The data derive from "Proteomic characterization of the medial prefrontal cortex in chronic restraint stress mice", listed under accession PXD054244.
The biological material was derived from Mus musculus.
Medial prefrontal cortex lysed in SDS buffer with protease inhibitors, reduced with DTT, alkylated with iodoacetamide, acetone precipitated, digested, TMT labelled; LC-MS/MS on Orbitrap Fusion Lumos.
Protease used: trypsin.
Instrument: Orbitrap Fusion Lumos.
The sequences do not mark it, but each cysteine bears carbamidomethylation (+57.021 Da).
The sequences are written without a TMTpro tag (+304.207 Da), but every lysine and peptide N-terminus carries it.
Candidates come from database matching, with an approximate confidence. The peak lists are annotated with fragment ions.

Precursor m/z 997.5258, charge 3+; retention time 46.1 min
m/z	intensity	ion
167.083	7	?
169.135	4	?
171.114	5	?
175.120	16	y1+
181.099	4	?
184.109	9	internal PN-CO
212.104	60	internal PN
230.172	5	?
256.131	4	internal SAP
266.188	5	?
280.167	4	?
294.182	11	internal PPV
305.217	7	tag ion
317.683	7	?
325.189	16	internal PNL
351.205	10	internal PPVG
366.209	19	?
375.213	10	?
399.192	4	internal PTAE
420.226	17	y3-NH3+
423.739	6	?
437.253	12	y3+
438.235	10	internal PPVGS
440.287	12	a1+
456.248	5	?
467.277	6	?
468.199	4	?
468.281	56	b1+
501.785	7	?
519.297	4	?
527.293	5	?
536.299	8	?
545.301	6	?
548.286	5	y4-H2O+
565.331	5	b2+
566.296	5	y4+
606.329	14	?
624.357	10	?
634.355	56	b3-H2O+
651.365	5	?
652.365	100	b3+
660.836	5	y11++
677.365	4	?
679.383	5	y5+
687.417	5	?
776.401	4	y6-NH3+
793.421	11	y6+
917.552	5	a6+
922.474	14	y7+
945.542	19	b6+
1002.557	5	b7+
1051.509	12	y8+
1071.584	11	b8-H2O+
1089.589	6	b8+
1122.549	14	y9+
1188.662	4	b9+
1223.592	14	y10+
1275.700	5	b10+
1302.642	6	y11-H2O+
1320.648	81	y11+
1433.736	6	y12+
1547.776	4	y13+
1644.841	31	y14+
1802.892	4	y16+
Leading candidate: YPSPPVGSVSAPNLPTAEENLEYVR - 0.99
Chemical formula: C128[13C]7H209N31[15N]2O43 | Precursor error: +6.6 ppm | Explained intensity: 81% | Cleavages seen: 21 of 24 | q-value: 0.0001 | Source protein: Crk-like protein (Crkl, P47941) | Location: 105-129 | Species: Mus musculus | Stretches of unproven order: P4-V6, Y23-V24